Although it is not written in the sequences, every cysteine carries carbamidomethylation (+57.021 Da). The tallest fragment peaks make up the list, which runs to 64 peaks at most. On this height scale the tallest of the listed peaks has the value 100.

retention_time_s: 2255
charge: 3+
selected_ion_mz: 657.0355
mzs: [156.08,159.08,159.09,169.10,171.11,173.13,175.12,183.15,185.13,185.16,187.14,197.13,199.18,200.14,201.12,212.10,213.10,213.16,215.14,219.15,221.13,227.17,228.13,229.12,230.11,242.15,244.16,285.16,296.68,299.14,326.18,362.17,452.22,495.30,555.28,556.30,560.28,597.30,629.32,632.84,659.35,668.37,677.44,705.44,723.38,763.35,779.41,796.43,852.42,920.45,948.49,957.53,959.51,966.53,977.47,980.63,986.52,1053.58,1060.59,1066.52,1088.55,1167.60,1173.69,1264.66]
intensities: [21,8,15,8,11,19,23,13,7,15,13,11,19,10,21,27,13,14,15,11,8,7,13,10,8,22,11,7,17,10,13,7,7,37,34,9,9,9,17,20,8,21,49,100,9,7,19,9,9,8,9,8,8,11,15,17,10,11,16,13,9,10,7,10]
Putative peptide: AGRPIPIPNSGLQITQLGH
Match probability: 99%
Alternative assignments: none close
Monoisotopic mass: 1968.0905 Da | Matched intensity: 46% | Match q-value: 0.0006 | Order not fixed by the main ion series: A1-R3, P4-I5, T15-Q16
Assignments:
156.08  y1+
213.10  y2+
326.18  y3+
555.28  y5+
668.37  y6+
796.43  y7+
966.53  y9+
1053.58  y10+
1167.60  y11+
1264.66  y12+
632.84  y12++
285.16  b3+
495.30  b5+
296.68  b6++
705.44  b7+
1060.59  b11+
1173.69  b12+
779.41  y7-NH3+
677.44  a7+
299.14  internal PNS
597.30  internal PNSGLQ

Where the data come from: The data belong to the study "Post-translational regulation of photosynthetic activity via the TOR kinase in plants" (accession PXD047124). This one is from Nicotiana benthamiana. Conditions of this sample: material: leaf; treatment: biotin labelling; time: 30 min; extract: streptavidin enrichment of biotinylated proteins. Proteins were cut into peptides with trypsin. Fragmentation: HCD; instrument: Q Exactive.